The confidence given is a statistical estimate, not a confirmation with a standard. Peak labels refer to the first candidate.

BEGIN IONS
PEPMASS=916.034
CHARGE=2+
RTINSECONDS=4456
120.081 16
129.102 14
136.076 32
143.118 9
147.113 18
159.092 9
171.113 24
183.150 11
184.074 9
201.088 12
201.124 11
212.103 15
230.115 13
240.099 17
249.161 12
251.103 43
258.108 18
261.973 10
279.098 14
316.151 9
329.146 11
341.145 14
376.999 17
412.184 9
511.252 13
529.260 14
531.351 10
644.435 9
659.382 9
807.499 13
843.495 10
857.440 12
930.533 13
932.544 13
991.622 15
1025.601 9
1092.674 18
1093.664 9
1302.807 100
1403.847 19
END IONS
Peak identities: 147.113: y1 +K; 531.351: y5; 644.435: y6 +I; 807.499: y7 +Y; 991.622: y9 +AL; 1092.674: y10 +T; 1302.807: y12 +PL; 1403.847: y13 +T; 171.113: b2 +VA; 529.260: b5 +EQT; 129.102: y1-H2O; 511.252: b5-H2O; 143.118: a2; 201.088: int. AE; 201.124: int. SL; 212.103: int. QT-H2O; 230.115: int. QT; 240.099: int. EQ-H2O; 258.108: int. EQ; 329.146: int. AEQ; 659.382: int. PLTALY; 136.076: Imm-Y
Possible peptides: {"VAEQTPLTALYIASLIK": "very high, 99%"}
Modified residues: none
Calculated mass: 1830.0503 Da
Matched intensity: 63%
Bond coverage: 9 of 16
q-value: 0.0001

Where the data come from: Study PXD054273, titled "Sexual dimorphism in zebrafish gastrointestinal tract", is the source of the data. The analysed material came from Danio rerio. The sample: material: gastrointestinal tract. Cleavage enzyme: trypsin. Measured on Q Exactive HF (HCD).